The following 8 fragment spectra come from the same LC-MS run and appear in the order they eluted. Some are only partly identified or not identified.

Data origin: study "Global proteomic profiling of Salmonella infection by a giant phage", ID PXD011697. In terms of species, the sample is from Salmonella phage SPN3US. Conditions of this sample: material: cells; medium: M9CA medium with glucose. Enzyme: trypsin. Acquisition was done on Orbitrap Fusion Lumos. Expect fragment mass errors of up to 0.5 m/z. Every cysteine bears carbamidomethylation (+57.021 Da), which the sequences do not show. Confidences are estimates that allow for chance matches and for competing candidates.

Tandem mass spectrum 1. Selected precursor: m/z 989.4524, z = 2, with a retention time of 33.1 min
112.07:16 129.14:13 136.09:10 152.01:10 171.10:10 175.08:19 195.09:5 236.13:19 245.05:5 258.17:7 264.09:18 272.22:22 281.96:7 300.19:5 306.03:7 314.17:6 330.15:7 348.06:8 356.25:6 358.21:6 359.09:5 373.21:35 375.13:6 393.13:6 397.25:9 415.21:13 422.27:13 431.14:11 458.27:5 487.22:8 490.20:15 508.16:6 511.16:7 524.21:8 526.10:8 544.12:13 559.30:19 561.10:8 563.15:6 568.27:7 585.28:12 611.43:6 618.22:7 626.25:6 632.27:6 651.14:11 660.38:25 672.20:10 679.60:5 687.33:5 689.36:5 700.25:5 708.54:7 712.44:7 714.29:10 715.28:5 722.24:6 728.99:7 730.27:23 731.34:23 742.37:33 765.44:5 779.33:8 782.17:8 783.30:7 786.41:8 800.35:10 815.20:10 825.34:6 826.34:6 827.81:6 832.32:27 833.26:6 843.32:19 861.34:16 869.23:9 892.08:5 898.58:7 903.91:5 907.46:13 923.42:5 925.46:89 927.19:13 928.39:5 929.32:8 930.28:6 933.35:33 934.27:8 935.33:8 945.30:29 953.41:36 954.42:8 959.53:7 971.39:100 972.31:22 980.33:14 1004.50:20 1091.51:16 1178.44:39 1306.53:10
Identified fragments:
175.08,y(1)
373.21,y(3)
559.30,y(5)
660.38,y(6)
731.34,y(7)
832.32,y(8)
933.35,y(9)
1004.50,y(10)
1091.51,y(11)
1178.44,y(12)
1306.53,y(13)
903.91,y(17)^2+
300.19,b(2)
415.21,b(3)
544.12,b(4)
672.20,b(5)
800.35,b(6)
356.25,y(3)-NH3
714.29,y(7)-NH3
397.25,b(3)-H2O
526.10,b(4)-H2O
272.22,y(2) or a(2)
980.33,p-H2O^2+
715.28,y(7)-NH3 M+1
833.26,y(8) M+1
934.27,y(9) M+1
Top candidate: [Acetyl]-EKDEQQSSATTATGETPR - 85%
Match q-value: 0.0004
Precursor neutral mass: 1976.890 Da

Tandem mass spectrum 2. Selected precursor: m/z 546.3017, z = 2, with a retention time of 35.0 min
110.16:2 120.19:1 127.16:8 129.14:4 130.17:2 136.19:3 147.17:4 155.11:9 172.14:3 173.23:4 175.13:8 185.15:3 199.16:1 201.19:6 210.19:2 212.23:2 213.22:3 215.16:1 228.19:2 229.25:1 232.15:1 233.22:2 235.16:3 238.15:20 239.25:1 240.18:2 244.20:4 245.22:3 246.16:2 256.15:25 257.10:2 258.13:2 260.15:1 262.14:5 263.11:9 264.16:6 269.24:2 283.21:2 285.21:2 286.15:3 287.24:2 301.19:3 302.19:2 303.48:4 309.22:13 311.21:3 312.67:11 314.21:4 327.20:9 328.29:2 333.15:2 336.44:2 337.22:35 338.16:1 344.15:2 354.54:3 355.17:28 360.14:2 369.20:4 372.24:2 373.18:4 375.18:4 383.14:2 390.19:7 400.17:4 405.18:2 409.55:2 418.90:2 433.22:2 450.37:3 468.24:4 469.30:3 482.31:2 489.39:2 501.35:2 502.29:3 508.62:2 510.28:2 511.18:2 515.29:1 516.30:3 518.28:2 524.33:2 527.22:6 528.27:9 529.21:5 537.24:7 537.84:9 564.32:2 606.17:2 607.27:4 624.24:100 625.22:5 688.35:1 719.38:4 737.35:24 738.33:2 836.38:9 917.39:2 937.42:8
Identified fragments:
175.13,y(1)
390.19,y(4)
527.22,y(5)
624.24,y(6)
312.67,y(6)^2+
737.35,y(7)
369.20,y(7)^2+
836.38,y(8)
937.42,y(9)
155.11,b(2)
256.15,b(3)
355.17,b(4)
468.24,b(5)
372.24,y(4)-H2O
373.18,y(4)-NH3
510.28,y(5)-NH3
607.27,y(6)-NH3
719.38,y(7)-H2O
238.15,b(3)-H2O
337.22,b(4)-H2O
127.16,a(2)
327.20,a(4)
625.22,y(6) M+1
738.33,y(7) M+1
Top candidate: [Delta:H(2)C(2)]-GATVLPHGTGR - 85%
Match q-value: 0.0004
Precursor neutral mass: 1090.589 Da

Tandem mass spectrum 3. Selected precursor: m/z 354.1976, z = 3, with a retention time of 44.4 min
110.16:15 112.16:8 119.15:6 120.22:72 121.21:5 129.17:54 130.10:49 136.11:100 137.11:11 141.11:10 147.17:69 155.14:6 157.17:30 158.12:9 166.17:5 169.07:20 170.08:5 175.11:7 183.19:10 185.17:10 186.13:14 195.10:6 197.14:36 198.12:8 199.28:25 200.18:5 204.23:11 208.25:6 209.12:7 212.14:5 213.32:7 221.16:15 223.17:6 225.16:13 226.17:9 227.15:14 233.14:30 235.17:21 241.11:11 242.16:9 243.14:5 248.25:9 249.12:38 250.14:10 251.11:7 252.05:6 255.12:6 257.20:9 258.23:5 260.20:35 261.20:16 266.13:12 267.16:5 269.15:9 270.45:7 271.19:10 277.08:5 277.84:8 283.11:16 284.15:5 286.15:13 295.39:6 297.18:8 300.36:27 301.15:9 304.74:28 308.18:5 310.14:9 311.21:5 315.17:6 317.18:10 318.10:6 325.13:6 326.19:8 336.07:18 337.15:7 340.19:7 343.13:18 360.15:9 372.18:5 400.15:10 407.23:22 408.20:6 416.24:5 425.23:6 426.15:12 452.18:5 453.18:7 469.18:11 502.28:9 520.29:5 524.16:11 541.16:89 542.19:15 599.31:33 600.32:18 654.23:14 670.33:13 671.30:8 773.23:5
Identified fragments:
147.17,y(1)
260.20,y(2)
407.23,y(3)
520.29,y(4)
360.15,y(6)^2+
286.15,b(2)
343.13,b(3)
426.15,b(4)
541.16,b(5)
271.19,b(5)^2+
654.23,b(6)
325.13,b(3)-H2O
129.17,a(1)
315.17,a(3)
120.22,imm(F)
542.19,b(5) M+1
Top candidate: REGT[Dehydrated]DLFLK - 50% / REGTD[Dehydrated]LFLK - 35%
The peaks do not settle the modification site.
Precursor neutral mass: 1059.571 Da

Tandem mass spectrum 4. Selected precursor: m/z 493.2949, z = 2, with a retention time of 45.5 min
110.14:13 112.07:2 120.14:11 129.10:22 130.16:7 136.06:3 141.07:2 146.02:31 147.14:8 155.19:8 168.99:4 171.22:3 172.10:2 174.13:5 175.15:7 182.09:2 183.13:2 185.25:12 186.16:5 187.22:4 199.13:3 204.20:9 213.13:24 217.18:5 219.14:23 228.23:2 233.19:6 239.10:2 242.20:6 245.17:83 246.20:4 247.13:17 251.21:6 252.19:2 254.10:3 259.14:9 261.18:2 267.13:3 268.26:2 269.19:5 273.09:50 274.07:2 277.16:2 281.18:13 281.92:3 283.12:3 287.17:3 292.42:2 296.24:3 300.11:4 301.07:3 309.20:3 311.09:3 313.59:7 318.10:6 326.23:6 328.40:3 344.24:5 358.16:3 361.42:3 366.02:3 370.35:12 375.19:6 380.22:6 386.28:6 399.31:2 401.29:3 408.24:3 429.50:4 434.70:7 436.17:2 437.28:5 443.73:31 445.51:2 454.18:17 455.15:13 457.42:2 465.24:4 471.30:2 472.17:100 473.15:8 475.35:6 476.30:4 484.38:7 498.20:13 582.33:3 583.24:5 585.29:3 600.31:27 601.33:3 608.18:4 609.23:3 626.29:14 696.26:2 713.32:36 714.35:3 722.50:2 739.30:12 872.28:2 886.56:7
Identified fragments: no ion series assigned
Top candidate: not identified
Precursor neutral mass: 984.575 Da

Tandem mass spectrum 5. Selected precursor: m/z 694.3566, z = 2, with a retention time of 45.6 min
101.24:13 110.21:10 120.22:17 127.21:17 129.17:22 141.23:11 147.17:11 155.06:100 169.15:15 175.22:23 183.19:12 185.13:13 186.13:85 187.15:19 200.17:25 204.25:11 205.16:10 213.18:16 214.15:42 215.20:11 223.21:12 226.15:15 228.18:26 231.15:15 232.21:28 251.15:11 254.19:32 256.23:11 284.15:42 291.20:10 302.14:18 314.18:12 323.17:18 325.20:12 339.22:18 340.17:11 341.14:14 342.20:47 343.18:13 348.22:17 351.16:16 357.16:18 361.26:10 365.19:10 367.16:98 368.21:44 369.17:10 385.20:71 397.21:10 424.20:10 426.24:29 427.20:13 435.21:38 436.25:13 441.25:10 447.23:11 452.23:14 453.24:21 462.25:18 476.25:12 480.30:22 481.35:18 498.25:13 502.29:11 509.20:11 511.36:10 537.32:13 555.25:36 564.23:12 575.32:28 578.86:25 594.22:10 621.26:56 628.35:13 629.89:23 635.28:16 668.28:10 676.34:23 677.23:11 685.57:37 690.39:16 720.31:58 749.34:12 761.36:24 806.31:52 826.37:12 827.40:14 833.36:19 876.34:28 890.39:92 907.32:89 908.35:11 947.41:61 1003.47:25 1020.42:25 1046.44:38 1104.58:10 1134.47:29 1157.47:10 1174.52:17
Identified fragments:
147.17,y(1)
204.25,y(2)
291.20,y(3)
348.22,y(4)
435.21,y(5)
564.23,y(6)
621.26,y(7)
720.31,y(8)
833.36,y(9)
890.39,y(10)
1003.47,y(11)
502.29,y(11)^2+
1104.58,y(12)
155.06,b(2)
284.15,b(3)
385.20,b(4)
498.25,b(5)
555.25,b(6)
668.28,b(7)
186.13,y(2)-H2O
367.16,b(4)-H2O
480.30,b(5)-H2O
537.32,b(6)-H2O
357.16,a(4)
685.57,p-H2O^2+
436.25,y(5) M+1
Top candidate: [Delta:H(2)C(2)]-AGETLGIVGESGSGK - 50% / PGETLGLVGESGSGK - 35%
The evidence is split between these peptides.
Precursor neutral mass: 1386.699 Da

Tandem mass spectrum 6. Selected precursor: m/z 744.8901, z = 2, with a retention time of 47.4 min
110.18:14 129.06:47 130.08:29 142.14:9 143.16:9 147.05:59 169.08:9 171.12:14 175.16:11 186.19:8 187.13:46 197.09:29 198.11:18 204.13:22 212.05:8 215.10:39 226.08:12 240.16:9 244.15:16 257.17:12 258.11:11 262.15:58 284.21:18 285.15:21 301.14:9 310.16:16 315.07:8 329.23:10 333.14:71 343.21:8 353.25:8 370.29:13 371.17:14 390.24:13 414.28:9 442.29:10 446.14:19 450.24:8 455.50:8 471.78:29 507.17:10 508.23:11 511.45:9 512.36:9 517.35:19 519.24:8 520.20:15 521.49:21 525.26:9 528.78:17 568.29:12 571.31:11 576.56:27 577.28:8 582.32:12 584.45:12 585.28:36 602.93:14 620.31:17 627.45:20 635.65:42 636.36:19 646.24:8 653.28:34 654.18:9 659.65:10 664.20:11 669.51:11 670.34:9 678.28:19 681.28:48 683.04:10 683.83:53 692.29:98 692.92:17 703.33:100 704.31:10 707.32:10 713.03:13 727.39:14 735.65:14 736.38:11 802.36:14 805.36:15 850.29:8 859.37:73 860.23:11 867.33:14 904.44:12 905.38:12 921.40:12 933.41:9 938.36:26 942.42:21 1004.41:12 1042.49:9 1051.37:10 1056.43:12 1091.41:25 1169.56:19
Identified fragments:
147.05,y(1)
204.13,y(2)
390.24,y(4)
519.24,y(5)
620.31,y(6)
905.38,y(9)
1042.49,y(10)
171.12,b(2)
284.21,b(3)
584.45,b(5)
129.06,y(1)-H2O
186.19,y(2)-H2O
285.15,y(3)-H2O
1169.56,b(11)-NH3
110.18,imm(H)
Top candidate: GIIYHVDATQ[Deamidated]SVGK - 95%
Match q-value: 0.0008
Precursor neutral mass: 1487.766 Da

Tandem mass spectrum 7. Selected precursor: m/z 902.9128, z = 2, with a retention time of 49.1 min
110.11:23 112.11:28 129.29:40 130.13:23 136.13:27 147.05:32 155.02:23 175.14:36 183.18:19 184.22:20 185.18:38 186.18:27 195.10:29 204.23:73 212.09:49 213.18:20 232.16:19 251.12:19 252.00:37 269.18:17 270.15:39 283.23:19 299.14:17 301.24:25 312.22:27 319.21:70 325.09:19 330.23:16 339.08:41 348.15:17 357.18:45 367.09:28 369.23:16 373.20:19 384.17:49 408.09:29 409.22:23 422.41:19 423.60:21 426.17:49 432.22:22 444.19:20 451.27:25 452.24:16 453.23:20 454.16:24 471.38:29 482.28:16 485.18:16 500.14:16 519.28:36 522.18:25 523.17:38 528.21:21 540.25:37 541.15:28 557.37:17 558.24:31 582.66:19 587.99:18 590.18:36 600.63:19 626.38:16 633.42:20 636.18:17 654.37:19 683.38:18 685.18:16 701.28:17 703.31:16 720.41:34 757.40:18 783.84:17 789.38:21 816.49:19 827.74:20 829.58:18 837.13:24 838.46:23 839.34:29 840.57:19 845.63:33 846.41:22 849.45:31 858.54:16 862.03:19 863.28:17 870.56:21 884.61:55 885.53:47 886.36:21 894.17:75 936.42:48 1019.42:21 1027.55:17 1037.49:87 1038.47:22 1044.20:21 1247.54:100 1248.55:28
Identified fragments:
147.05,y(1)
204.23,y(2)
319.21,y(3)
432.22,y(4)
519.28,y(5)
633.42,y(6)
720.41,y(7)
849.45,y(8)
936.42,y(9)
1037.49,y(10)
1247.54,y(12)
212.09,b(2)
269.18,b(3)
384.17,b(4)
558.24,b(6)
703.31,y(7)-NH3
1019.42,y(10)-H2O
195.10,b(2)-NH3
251.12,b(3)-H2O
367.09,b(4)-NH3
453.23,b(5)-H2O
454.16,b(5)-NH3
540.25,b(6)-H2O
894.17,p-H2O^2+
1038.47,y(10) M+1
1248.55,y(12) M+1
Top candidate: NPGN[Deamidated]SSPITSESNSIDGK - 80% / N[Deamidated]PGNSSPITSESNSIDGK - 15%
The peaks do not settle the modification site.
Precursor neutral mass: 1803.811 Da

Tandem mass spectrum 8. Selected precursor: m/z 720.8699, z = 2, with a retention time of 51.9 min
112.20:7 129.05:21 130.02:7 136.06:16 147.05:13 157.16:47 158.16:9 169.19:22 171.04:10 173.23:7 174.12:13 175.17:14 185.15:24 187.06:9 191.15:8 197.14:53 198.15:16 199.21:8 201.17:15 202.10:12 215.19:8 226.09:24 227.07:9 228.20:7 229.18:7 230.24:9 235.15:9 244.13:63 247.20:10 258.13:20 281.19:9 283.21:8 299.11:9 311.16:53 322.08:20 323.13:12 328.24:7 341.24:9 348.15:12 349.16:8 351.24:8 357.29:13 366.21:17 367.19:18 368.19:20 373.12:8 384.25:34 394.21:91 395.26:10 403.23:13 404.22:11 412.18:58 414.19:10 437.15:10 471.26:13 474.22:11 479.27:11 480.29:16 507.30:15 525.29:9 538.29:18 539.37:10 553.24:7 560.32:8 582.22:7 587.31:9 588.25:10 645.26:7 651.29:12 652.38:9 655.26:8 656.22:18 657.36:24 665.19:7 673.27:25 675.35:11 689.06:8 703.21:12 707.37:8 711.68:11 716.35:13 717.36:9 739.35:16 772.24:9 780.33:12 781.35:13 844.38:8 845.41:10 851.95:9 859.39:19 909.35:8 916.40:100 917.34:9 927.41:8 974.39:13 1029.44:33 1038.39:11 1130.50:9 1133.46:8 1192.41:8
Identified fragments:
147.05,y(1)
244.13,y(2)
357.29,y(3)
471.26,y(4)
657.36,y(6)
772.24,y(7)
859.39,y(8)
916.40,y(9)
1029.44,y(10)
1130.50,y(11)
197.14,b(2)
311.16,b(3)
412.18,b(4)
525.29,b(5)
129.05,y(1)-H2O
226.09,y(2)-H2O
394.21,b(4)-H2O
507.30,b(5)-H2O
112.20,a(1)
169.19,a(2)
283.21,a(3)
384.25,a(4)
651.29,b(7)-H2O or y(13)^2+
917.34,y(9) M+1
Top candidate: [Delta:H(2)C(2)]-LGNTLGSDGENLPK - 90%
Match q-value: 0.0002
Precursor neutral mass: 1439.725 Da